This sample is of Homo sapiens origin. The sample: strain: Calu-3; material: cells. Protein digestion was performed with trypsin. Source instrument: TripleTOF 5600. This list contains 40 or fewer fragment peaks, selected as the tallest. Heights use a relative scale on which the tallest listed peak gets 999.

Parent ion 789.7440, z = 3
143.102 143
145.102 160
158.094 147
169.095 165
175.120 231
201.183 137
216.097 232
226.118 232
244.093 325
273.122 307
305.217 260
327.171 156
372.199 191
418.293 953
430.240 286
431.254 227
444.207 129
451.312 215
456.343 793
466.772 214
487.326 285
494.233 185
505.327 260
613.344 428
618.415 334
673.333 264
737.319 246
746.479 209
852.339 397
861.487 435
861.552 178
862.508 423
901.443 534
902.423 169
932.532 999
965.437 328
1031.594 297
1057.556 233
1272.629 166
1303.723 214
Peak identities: 175.120: y1 +R, 494.233: y4 +M(ox)AT, 737.319: y6 +QD, 852.339: y7 +D, 965.437: y8 +I, 418.293: b1 +(itraq8)-L, 505.327: b2 +S, 618.415: b3 +L, 746.479: b4 +Q, 861.487: b5 +D, 932.532: b6 +A, 1031.594: b7 +V, 1303.723: b10 +SQG, 158.094: y1-NH3, 430.240: y4-CH4SO, 487.326: b2-H2O, 216.097: int. SQ, 244.093: int. QD, 444.207: int. SLQD
Proposed sequence: (itraq8)-LSLQDAVSQGVIDQDM(ox)ATR
How sure: high, 99%
Modified residues: an iTRAQ 8-plex tag on the N-terminus and oxidation on M16; Chemical formula: C91[13C]7H167N28[15N]O36S; Precursor mass error: +2.0 ppm; Matched intensity: 54%; Bond coverage: 13 of 18; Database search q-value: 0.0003; From protein: Desmoplakin (DSP, P15924); Protein's organism: Homo sapiens